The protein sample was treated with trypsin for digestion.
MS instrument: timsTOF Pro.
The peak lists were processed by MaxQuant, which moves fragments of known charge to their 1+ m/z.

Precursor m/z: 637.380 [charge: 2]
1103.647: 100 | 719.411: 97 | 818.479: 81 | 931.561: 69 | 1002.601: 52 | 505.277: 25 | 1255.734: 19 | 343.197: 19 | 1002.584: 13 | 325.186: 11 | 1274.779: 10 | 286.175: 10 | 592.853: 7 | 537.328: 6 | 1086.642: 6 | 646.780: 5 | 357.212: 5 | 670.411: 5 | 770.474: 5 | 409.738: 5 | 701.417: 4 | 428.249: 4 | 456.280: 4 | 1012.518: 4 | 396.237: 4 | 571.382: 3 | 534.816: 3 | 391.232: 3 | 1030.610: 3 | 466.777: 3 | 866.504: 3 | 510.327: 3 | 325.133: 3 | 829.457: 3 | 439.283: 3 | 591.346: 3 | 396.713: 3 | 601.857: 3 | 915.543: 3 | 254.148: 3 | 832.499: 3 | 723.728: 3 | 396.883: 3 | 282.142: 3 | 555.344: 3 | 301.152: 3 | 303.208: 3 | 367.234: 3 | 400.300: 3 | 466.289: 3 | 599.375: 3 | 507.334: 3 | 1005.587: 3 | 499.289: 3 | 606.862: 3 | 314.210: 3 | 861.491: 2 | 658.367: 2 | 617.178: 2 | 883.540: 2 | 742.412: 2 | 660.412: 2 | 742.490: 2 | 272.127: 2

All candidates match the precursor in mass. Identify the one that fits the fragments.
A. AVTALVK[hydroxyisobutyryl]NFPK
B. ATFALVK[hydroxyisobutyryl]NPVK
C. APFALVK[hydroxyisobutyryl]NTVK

Option A: AVTALVK[hydroxyisobutyryl]NFPK. Matches (b and y ions) = 15 for A, 2 for B and 1 for C.

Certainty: fairly high
Fragment matches:
| m/z | ion |
|---|---|
| 391.232 | y3 |
| 505.277 | y4 |
| 719.411 | y5 |
| 818.479 | y6 |
| 409.738 | y6^2 |
| 931.561 | y7 |
| 466.289 | y7^2 |
| 1002.601 | y8 |
| 1103.647 | y9 |
| 601.857 | y10^2 |
| 343.197 | b4 |
| 456.280 | b5 |
| 555.344 | b6 |
| 883.540 | b8 |
| 1030.610 | b9 |
| 592.853 | y10-H2O^2 |
| 254.148 | b3-H2O |
| 325.186 | b4-H2O |
| 866.504 | b8-NH3 |
| 286.175 | int. TAL |
| 314.210 | int. VK[hydroxyisobutyryl] |
| 428.249 | int. VK[hydroxyisobutyryl]N |